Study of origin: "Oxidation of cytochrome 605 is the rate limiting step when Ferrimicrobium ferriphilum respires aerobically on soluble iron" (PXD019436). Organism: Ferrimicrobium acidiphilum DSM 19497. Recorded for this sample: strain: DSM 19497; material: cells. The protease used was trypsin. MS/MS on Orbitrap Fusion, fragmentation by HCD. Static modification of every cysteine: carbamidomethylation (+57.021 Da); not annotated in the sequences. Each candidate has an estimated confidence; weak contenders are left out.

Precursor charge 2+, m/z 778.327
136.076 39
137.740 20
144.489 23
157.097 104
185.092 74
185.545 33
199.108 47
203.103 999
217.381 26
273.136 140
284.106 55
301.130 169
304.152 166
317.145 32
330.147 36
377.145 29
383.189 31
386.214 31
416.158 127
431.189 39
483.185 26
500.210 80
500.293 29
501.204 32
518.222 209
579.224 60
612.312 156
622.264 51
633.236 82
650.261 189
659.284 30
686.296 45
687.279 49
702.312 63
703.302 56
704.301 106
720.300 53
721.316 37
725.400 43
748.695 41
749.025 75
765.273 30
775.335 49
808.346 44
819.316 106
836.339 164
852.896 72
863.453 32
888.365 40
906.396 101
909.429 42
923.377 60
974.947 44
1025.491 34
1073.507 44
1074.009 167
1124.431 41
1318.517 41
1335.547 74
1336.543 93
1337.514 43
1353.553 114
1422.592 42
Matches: {"NWDYAWSNSQTPS": "99%"}
Chemical formula: C69H90N18O24
Share of listed intensity explained: 60%
Bonds covered: 8 of 12
From protein: Putative ABC transporter-binding protein (FEAC_27220, A0A0D8FQH5)
Location: 288-300
Species: Ferrimicrobium acidiphilum
Observed mass: 1554.639 Da
Termini: one end was not made by the enzyme
Order taken from the database: N1-W2, N8-Q10, P12-S13
Ions assigned:
203.103	y2
304.152	y3
906.396	y8
301.130	b2
416.158	b3
579.224	b4
650.261	b5
836.339	b6
923.377	b7
1353.553	b11
185.092	y2-18
702.312	y7-18
703.302	y7-17
284.106	b2-17
633.236	b5-17
819.316	b6-17
1335.547	b11-18
1336.543	b11-17
273.136	a2
622.264	a5
808.346	a6
199.108	int. TP
317.145	int. SQT
431.189	int. NSQT
136.076	imm(Y)